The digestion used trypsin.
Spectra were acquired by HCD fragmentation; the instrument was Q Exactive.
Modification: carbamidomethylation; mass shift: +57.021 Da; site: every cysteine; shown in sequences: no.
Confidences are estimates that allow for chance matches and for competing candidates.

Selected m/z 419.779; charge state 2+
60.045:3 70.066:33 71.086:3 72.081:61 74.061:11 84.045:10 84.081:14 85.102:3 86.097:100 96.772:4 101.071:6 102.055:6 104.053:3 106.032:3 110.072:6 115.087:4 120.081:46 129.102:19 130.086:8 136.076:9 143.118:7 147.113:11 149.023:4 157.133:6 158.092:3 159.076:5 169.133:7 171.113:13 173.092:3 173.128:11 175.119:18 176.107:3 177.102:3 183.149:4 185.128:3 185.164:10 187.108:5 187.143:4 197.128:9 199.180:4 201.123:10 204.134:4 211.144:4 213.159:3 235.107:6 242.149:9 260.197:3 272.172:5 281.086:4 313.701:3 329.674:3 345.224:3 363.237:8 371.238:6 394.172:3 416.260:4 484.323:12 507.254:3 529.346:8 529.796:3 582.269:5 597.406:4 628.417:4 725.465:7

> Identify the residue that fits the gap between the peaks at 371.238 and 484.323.
The step is 113.085; leucine or isoleucine (L/I) has residue mass 113.084 and matches it.

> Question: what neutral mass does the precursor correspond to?
That works out to 837.543 Da: (m/z − 1.00728) × 2.

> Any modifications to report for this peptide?
Negative.

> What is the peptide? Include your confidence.
LGALLVPR
Assignment confidence: secure, 98%

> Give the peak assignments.
imm. P: 70.066
imm. V: 72.081
imm. L/I: 86.097
a2: 143.118
int AL-CO: 157.133
y1-NH3: 158.092
int VP-CO: 169.133
b2: 171.113
y1: 175.119
int AL: 185.128
int LV-CO: 185.164
int VP: 197.128
int LV: 213.159
b3: 242.149
y2: 272.172
y7++: 363.237
y3: 371.238
y4: 484.323
y5: 597.406
y7: 725.465

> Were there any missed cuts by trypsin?
The peptide contains none.